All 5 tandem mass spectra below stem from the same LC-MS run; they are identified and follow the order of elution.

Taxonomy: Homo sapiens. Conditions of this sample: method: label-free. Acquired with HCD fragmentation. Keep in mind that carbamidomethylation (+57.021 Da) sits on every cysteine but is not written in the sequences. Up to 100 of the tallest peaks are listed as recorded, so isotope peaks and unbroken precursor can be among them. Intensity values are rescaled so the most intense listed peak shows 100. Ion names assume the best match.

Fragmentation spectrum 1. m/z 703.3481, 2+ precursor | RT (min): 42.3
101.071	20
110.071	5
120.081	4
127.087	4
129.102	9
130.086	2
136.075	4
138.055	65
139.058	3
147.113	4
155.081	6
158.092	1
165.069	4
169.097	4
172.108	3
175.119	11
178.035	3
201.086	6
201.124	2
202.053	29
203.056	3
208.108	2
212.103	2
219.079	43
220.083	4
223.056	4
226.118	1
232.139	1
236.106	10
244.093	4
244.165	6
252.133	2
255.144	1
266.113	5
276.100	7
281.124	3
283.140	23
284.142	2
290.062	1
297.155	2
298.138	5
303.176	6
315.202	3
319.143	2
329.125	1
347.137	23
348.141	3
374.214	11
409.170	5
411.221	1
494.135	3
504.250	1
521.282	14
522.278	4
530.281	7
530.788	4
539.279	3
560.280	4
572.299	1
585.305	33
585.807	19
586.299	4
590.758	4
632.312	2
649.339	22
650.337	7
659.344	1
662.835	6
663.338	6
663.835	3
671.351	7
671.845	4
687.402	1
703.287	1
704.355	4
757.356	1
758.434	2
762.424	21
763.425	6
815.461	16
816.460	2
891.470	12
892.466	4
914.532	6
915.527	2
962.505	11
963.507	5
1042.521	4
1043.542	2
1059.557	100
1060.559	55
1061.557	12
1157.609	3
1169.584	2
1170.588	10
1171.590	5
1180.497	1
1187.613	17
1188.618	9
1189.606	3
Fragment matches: 175.119: y1, 303.176: y2, 374.214: y3, 521.282: y4, 649.339: y5, 762.424: y6, 891.470: y7, 962.505: y8, 1059.557: y9, 530.281: y9++, 1187.613: y10, 219.079: b2, 347.137: b3, 757.356: b7, 158.092: y1-NH3, 504.250: y4-NH3, 632.312: y5-NH3, 1042.521: y9-NH3, 1170.588: y10-NH3, 585.305: y10-H2O++, 155.081: b2-CH4SO, 283.140: b3-CH4SO, 329.125: b3-H2O, 319.143: a3, 671.351: precursor-CH4SO++, 169.097: internal PA, 201.086: internal AE, 226.118: internal QP, 276.100: internal M(+15.99)Q, 297.155: internal QPA, 298.138: internal PAE, 411.221: internal PAEI, 539.279: internal PAEIQ, 101.071: immonium Q, 120.081: immonium F, 220.083: b2 13C, 284.142: b3-CH4SO 13C, 348.141: b3 13C, 585.807: y10-H2O++ 13C, 650.337: y5 13C, 763.425: y6 13C, 892.466: y7 13C, 963.507: y8 13C, 1060.559: y9 13C, 1061.557: y9 13C2, 1171.590: y10-NH3 13C, 1188.618: y10 13C
First choice: AM(+15.99)QPAEIQFAQR
ID confidence: high
Intensity explained: 67% | Bond coverage: 10 of 11 | Neutral mass: 1404.682 Da | Order taken from the database: A1-M2

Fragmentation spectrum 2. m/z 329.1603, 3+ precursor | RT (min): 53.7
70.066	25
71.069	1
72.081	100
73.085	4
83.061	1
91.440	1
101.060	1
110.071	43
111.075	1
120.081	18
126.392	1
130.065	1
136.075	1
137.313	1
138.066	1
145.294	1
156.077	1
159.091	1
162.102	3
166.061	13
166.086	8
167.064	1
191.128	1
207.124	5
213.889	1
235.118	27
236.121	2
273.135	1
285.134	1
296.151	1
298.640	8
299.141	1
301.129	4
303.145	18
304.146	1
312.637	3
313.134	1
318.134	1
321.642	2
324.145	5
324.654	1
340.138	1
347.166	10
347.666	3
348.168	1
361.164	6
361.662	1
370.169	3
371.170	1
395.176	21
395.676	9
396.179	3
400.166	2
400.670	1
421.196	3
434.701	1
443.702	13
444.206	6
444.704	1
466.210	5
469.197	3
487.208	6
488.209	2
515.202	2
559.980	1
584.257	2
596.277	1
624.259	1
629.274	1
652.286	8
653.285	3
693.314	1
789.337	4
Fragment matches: 166.086: y1, 303.145: y2, 466.210: y3, 652.286: y4, 789.337: y5, 395.176: y5++, 443.702: y6++, 285.134: y2-H2O, 207.124: internal PH-CO, 235.118: internal PH, 273.135: internal YH-CO, 296.151: internal HW-CO, 301.129: internal YH, 324.145: internal HW, 421.196: internal PHW, 487.208: internal HWY, 584.257: internal PHWY, 70.066: immonium P, 72.081: immonium V, 110.071: immonium H, 120.081: immonium F, 136.075: immonium Y, 159.091: immonium W, 71.069: immonium P 13C, 73.085: immonium V 13C, 111.075: immonium H 13C, 236.121: internal PH 13C, 304.146: y2 13C, 395.676: y5++ 13C, 396.179: y5++ 13C2, 444.206: y6++ 13C, 444.704: y6++ 13C2, 488.209: internal HWY 13C, 653.285: y4 13C
First choice: VPHWYHF
ID confidence: high
Intensity explained: 82% | Bond coverage: 6 of 6 | Neutral mass: 984.459 Da | Order taken from the database: none

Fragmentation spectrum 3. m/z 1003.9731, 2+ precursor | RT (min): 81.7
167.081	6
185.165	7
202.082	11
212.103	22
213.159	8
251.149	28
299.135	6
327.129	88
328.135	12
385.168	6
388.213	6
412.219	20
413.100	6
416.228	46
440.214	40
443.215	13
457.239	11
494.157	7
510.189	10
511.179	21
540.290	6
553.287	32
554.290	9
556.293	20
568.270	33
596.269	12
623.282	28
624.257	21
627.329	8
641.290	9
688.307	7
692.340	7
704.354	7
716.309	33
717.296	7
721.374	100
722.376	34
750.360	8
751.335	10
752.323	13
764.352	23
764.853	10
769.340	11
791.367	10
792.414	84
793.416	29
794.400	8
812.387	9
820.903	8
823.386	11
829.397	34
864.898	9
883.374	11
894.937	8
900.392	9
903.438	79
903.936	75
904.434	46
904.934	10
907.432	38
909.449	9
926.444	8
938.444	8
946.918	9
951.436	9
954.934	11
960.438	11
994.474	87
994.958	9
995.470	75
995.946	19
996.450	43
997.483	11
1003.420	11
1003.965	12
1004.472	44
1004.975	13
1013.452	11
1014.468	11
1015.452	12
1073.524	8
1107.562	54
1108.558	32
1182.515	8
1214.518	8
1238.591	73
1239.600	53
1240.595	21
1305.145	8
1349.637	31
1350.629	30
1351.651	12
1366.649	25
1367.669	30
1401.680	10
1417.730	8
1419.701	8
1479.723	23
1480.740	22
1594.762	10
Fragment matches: 416.228: y3, 553.287: y4, 721.374: y6, 792.414: y7, 907.432: y8, 994.474: y9, 1107.562: y10, 1238.591: y11, 1366.649: y12, 1479.723: y13, 1594.762: y14, 903.438: y16++, 202.082: b2, 299.135: b3, 641.290: b6, 769.340: b7, 900.392: b8, 1013.452: b9, 864.898: b16++, 1349.637: y12-NH3, 894.937: y16-NH3++, 938.444: y17-NH3++, 510.189: b5-H2O, 511.179: b5-NH3, 623.282: b6-H2O, 624.257: b6-NH3, 751.335: b7-H2O, 752.323: b7-NH3, 883.374: b8-NH3, 996.450: b9-NH3, 994.958: precursor-H2O++, 1003.965: precursor++, 212.103: internal PN, 251.149: internal HL, 327.129: internal PND, 440.214: internal PNDL, 443.215: internal PAHH, 568.270: internal PNDLQ, 328.135: internal PND 13C, 554.290: y4 13C, 722.376: y6 13C, 793.416: y7 13C, 903.936: y16++ 13C, 904.434: y16++ 13C2, 904.934: y16++ 13C3, 995.470: y9 13C, 1108.558: y10 13C, 1239.600: y11 13C, 1240.595: y11 13C2, 1350.629: y12-NH3 13C
First choice: NSPNDLQMLSDAPAHHLF
ID confidence: high
Intensity explained: 72% | Bond coverage: 14 of 17 | Neutral mass: 2005.932 Da | Order taken from the database: N1-S2, P13-A14, L17-F18

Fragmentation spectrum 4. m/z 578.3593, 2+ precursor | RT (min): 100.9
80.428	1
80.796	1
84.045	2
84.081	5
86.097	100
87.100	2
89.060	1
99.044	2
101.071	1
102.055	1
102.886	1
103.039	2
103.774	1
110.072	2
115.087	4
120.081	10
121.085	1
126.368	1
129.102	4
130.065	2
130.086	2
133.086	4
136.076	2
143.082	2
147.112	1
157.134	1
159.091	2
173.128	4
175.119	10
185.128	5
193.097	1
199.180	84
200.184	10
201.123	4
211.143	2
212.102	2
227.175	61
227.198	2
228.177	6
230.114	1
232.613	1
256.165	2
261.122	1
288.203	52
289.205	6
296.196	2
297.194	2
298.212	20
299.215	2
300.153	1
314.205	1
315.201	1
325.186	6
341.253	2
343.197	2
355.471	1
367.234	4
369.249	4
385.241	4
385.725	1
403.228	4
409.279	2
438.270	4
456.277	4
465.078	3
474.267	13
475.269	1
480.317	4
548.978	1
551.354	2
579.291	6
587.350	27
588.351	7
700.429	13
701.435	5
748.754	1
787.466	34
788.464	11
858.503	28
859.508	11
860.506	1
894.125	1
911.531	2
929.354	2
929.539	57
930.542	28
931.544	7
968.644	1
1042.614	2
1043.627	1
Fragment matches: 175.119: y1, 288.203: y2, 403.228: y3, 474.267: y4, 587.350: y5, 700.429: y6, 787.466: y7, 858.503: y8, 929.539: y9, 1042.614: y10, 227.175: b2, 298.212: b3, 369.249: b4, 456.277: b5, 385.725: y7-NH3++, 911.531: y9-H2O, 438.270: b5-H2O, 551.354: b6-H2O, 199.180: a2, 341.253: a4, 115.087: internal AA-CO, 143.082: internal AA, 157.134: internal LA-CO, 173.128: internal SI-CO, 185.128: internal LA, 201.123: internal SI, 212.102: internal AAS-H2O, 230.114: internal AAS, 256.165: internal LAA, 296.196: internal SIL-H2O, 300.153: internal LAD, 314.205: internal SIL, 343.197: internal LAAS, 385.241: internal ASIL, 86.097: immonium L/I, 87.100: immonium L/I 13C, 200.184: a2 13C, 228.177: b2 13C, 289.205: y2 13C, 299.215: b3 13C, 475.269: y4 13C, 588.351: y5 13C, 701.435: y6 13C, 788.464: y7 13C, 859.508: y8 13C, 860.506: y8 13C2, 930.542: y9 13C, 931.544: y9 13C2, 1043.627: y10 13C
First choice: LLAASILADLR
ID confidence: high
Intensity explained: 88% | Bond coverage: 10 of 10 | Neutral mass: 1154.704 Da | Order taken from the database: none

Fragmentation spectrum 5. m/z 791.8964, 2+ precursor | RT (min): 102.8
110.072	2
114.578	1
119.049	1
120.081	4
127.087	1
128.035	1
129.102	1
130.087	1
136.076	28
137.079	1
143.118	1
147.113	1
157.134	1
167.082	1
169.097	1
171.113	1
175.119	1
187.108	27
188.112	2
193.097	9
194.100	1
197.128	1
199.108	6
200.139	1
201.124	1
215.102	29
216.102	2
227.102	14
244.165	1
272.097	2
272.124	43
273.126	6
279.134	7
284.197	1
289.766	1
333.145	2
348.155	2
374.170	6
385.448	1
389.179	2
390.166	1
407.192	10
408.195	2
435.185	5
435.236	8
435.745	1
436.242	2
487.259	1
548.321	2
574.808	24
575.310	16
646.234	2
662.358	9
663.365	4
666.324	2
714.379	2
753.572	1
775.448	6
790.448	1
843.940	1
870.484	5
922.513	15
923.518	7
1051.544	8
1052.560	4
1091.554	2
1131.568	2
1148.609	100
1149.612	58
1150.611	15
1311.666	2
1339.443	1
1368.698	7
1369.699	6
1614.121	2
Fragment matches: 279.134: y2, 435.236: y3, 548.321: y4, 662.358: y5, 775.448: y6, 922.513: y7, 1051.544: y8, 1148.609: y9, 574.808: y9++, 1311.666: y10, 1368.698: y11, 215.102: b2, 272.124: b3, 435.185: b4, 1131.568: y9-NH3, 187.108: a2, 407.192: a4, 199.108: internal PE-CO, 227.102: internal PE, 374.170: internal PEF, 390.166: internal YPE, 714.379: internal PEFLNI, 120.081: immonium F, 136.076: immonium Y, 137.079: immonium Y 13C, 188.112: a2 13C, 273.126: b3 13C, 408.195: a4 13C, 436.242: y3 13C, 575.310: y9++ 13C, 663.365: y5 13C, 923.518: y7 13C, 1149.612: y9 13C, 1150.611: y9 13C2, 1369.699: y11 13C
First choice: DVGYPEFLNIRPY
ID confidence: high
Intensity explained: 88% | Bond coverage: 10 of 12 | Neutral mass: 1581.778 Da | Order taken from the database: D1-V2, P12-Y13